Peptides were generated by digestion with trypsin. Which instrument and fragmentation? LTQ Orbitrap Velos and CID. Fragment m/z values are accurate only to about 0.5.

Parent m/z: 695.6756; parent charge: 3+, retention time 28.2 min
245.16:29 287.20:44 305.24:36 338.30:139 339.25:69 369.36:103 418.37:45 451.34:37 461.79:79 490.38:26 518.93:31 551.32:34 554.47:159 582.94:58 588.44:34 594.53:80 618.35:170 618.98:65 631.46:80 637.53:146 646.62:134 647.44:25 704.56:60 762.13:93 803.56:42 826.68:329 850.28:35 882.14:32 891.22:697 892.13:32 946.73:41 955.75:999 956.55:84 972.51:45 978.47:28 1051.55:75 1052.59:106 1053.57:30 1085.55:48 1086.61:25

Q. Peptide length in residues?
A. Peptide length = 14 residues.

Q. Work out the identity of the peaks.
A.
m/z 978.47: y8
m/z 287.20: b2
m/z 554.47: b6++
m/z 582.94: b7++
m/z 704.56: b9++
m/z 955.75: b13++
m/z 594.53: y12-H2O+++

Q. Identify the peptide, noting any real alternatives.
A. (ac)-MIEK(itraq8)MQGSRMDEQR - probable

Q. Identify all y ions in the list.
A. y8.

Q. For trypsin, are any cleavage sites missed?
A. 2, located after K4 and R9.

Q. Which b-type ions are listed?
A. b2, b6, b7, b9 and b13.